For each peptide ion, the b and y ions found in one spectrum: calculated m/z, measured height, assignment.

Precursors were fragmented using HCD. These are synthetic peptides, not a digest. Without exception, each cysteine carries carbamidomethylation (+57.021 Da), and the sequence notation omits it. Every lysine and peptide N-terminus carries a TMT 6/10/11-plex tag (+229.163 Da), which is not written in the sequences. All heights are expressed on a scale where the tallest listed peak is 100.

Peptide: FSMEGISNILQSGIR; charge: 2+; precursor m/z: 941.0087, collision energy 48
BEGIN PEAKS
mz 175.119 intensity 100 [y1]
mz 288.203 intensity 8 [y2]
mz 345.224 intensity 16 [y3]
mz 377.239 intensity 83 [b1]
mz 432.257 intensity 18 [y4]
mz 464.271 intensity 76 [b2]
mz 560.315 intensity 6 [y5]
mz 595.311 intensity 27 [b3]
mz 673.399 intensity 7 [y6]
mz 724.354 intensity 33 [b4]
mz 781.375 intensity 58 [b5]
mz 786.483 intensity 5 [y7]
mz 894.459 intensity 15 [b6]
mz 900.526 intensity 3 [y8]
mz 981.491 intensity 10 [b7]
mz 987.558 intensity 3 [y9]
mz 1095.534 intensity 13 [b8]
mz 1100.642 intensity 1 [y10]
mz 1157.664 intensity 5 [y11]
mz 1208.618 intensity 2 [b9]
mz 1286.706 intensity 1 [y12]
END PEAKS

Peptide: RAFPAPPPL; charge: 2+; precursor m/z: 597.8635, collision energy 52
BEGIN PEAKS
mz 132.102 intensity 2 [y1]
mz 229.155 intensity 100 [y2]
mz 326.207 intensity 38 [y3]
mz 351.218 intensity 33 [b4++]
mz 386.271 intensity 24 [b1]
mz 386.737 intensity 10 [b5++]
mz 423.260 intensity 3 [y4]
mz 435.263 intensity 4 [b6++]
mz 457.308 intensity 12 [b2]
mz 604.377 intensity 15 [b3]
mz 701.430 intensity 11 [b4]
mz 772.467 intensity 8 [b5]
END PEAKS

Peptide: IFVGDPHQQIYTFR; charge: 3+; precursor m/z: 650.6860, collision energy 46
BEGIN PEAKS
mz 175.119 intensity 59 [y1]
mz 322.187 intensity 15 [y2]
mz 343.254 intensity 100 [b1]
mz 423.235 intensity 15 [y3]
mz 490.323 intensity 81 [b2]
mz 498.279 intensity 1 [b7++]
mz 546.783 intensity 4 [y8++]
mz 586.298 intensity 28 [y4]
mz 589.391 intensity 23 [b3]
mz 646.413 intensity 24 [b4]
mz 699.382 intensity 25 [y5]
mz 761.440 intensity 88 [b5]
mz 827.441 intensity 34 [y6]
mz 858.492 intensity 3 [b6]
mz 955.500 intensity 48 [y7]
mz 1092.558 intensity 7 [y8]
mz 1189.611 intensity 4 [y9]
END PEAKS

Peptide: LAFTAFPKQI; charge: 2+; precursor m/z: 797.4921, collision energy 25
BEGIN PEAKS
mz 343.254 intensity 61 [b1]
mz 414.291 intensity 56 [b2]
mz 561.360 intensity 51 [b3]
mz 662.407 intensity 39 [b4]
mz 667.915 intensity 14 [b8++]
mz 714.471 intensity 100 [y4]
mz 731.945 intensity 67 [b9++]
mz 733.445 intensity 71 [b5]
mz 861.540 intensity 29 [y5]
mz 880.513 intensity 63 [b6]
mz 932.577 intensity 26 [y6]
mz 1033.624 intensity 26 [y7]
mz 1180.693 intensity 22 [y8]
mz 1251.730 intensity 33 [y9]
END PEAKS

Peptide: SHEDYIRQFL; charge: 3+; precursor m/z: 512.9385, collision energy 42
BEGIN PEAKS
mz 132.102 intensity 23 [y1]
mz 227.634 intensity 51 [b2++]
mz 279.170 intensity 5 [y2]
mz 292.156 intensity 30 [b3++]
mz 317.202 intensity 73 [b1]
mz 349.669 intensity 100 [b4++]
mz 407.229 intensity 3 [y3]
mz 431.201 intensity 15 [b5++]
mz 454.261 intensity 99 [b2]
mz 563.330 intensity 32 [y4]
mz 565.793 intensity 22 [b7++]
mz 583.304 intensity 10 [b3]
mz 629.823 intensity 6 [b8++]
mz 676.414 intensity 24 [y5]
mz 698.331 intensity 38 [b4]
mz 839.477 intensity 27 [y6]
mz 861.394 intensity 9 [b5]
mz 954.504 intensity 16 [y7]
mz 974.478 intensity 2 [b6]
mz 1083.547 intensity 4 [y8]
END PEAKS

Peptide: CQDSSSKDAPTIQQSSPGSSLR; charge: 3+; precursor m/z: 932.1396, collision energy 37
BEGIN PEAKS
mz 175.119 intensity 28 [y1]
mz 390.201 intensity 18 [b1]
mz 518.259 intensity 9 [b2]
mz 616.341 intensity 21 [y6]
mz 626.324 intensity 8 [b7++]
mz 633.286 intensity 39 [b3]
mz 683.837 intensity 100 [b8++]
mz 703.373 intensity 11 [y7]
mz 719.356 intensity 26 [b9++]
mz 720.318 intensity 7 [b4]
mz 790.405 intensity 15 [y8]
mz 818.406 intensity 22 [b11++]
mz 874.948 intensity 19 [b12++]
mz 918.464 intensity 17 [y9]
mz 938.977 intensity 11 [b13++]
mz 1046.522 intensity 24 [y10]
mz 1081.566 intensity 24 [y19++]
mz 1159.607 intensity 8 [y11]
mz 1260.654 intensity 6 [y12]
mz 1310.650 intensity 12 [b21++]
mz 1357.707 intensity 30 [y13]
mz 1428.744 intensity 33 [y14]
END PEAKS

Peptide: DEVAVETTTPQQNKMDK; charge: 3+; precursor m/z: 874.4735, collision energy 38
BEGIN PEAKS
mz 345.197 intensity 55 [b1]
mz 376.276 intensity 99 [y1]
mz 474.240 intensity 87 [b2]
mz 491.303 intensity 15 [y2]
mz 547.326 intensity 10 [y5++]
mz 573.308 intensity 58 [b3]
mz 611.355 intensity 7 [y6++]
mz 622.343 intensity 17 [y3]
mz 644.345 intensity 100 [b4]
mz 675.384 intensity 4 [y7++]
mz 723.911 intensity 80 [y8++]
mz 743.414 intensity 67 [b5]
mz 774.434 intensity 14 [y9++]
mz 824.958 intensity 5 [y10++]
mz 872.456 intensity 52 [b6]
mz 940.003 intensity 10 [y12++]
mz 973.504 intensity 18 [b7]
mz 979.601 intensity 7 [y4]
mz 1025.056 intensity 7 [y14++]
mz 1074.552 intensity 13 [b8]
mz 1093.644 intensity 7 [y5]
mz 1123.572 intensity 5 [b16++]
mz 1175.599 intensity 8 [b9]
mz 1446.814 intensity 16 [y8]
END PEAKS

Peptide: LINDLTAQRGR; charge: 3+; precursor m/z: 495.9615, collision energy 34
BEGIN PEAKS
mz 175.119 intensity 8 [y1]
mz 232.140 intensity 9 [y2]
mz 258.654 intensity 1 [y4++]
mz 294.172 intensity 5 [y5++]
mz 343.254 intensity 23 [b1]
mz 344.696 intensity 6 [y6++]
mz 388.242 intensity 1 [y3]
mz 401.238 intensity 95 [y7++]
mz 456.338 intensity 20 [b2]
mz 458.752 intensity 3 [y8++]
mz 515.773 intensity 5 [y9++]
mz 516.300 intensity 4 [y4]
mz 570.381 intensity 14 [b3]
mz 572.315 intensity 13 [y10++]
mz 587.337 intensity 5 [y5]
mz 627.872 intensity 3 [b9++]
mz 685.408 intensity 100 [b4]
mz 688.385 intensity 7 [y6]
mz 798.492 intensity 9 [b5]
mz 801.469 intensity 3 [y7]
mz 916.496 intensity 1 [y8]
mz 1030.539 intensity 2 [y9]
END PEAKS